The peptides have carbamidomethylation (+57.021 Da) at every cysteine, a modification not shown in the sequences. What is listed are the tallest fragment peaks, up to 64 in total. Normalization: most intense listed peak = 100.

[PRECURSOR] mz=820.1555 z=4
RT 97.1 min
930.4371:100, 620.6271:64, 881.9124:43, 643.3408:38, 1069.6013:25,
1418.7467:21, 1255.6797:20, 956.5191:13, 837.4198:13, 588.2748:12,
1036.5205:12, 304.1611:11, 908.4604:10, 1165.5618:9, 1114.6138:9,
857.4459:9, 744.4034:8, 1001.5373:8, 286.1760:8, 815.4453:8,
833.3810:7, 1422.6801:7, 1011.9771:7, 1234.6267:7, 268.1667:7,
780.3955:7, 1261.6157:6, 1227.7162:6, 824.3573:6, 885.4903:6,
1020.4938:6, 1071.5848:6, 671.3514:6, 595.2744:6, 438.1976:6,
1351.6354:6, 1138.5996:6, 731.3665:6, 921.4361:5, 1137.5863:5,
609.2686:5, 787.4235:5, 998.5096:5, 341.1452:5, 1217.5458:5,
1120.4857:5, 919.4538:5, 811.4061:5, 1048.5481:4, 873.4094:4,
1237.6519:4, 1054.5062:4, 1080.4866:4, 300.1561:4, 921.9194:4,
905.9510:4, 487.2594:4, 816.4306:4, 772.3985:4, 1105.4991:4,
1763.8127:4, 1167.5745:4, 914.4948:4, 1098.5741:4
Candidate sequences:
1. ALTLGYTHVLWYPPGADAWEQAGHPLEER	confident, 99%
PTMs: none
Theoretical neutral mass: 3276.5992 Da
Explained intensity: 71%
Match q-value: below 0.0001
Source protein: PQQ-dependent catabolism-associated CXXCW motif protein (EHO51_13090, A0A3G8M914)
Location: 154-182
Order taken from the database: A1-T3, L4-H8, G15-D17, P25-E27, E28-R29
Assignments: 304.1611 (y2), 643.3408 (y5), 780.3955 (y6), 837.4198 (y7), 908.4604 (y8), 1036.5205 (y9), 1165.5618 (y10), 1351.6354 (y11), 1422.6801 (y12), 833.3810 (y15^2), 881.9124 (y16^2), 588.2748 (y16^3), 930.4371 (y17^2), 620.6271 (y17^3), 1011.9771 (y18^2), 286.1760 (b3), 857.4459 (b8), 956.5191 (b9), 1069.6013 (b10), 1255.6797 (b11), 1418.7467 (b12), 873.4094 (y16-NH3^2), 921.4361 (y17-H2O^2), 921.9194 (y17-NH3^2), 268.1667 (b3-H2O), 919.4538 (b17-H2O^2), 341.1452 (internal PGAD), 438.1976 (internal PPGAD)

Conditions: The specimen is from Methylocystis hydrogenophila. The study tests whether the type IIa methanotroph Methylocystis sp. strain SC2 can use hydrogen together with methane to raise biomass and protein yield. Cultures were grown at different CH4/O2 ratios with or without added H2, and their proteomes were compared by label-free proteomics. Experimental condition: strain: SC2; material: cells. The protein sample was treated with trypsin for digestion. MS/MS acquired on Q Exactive.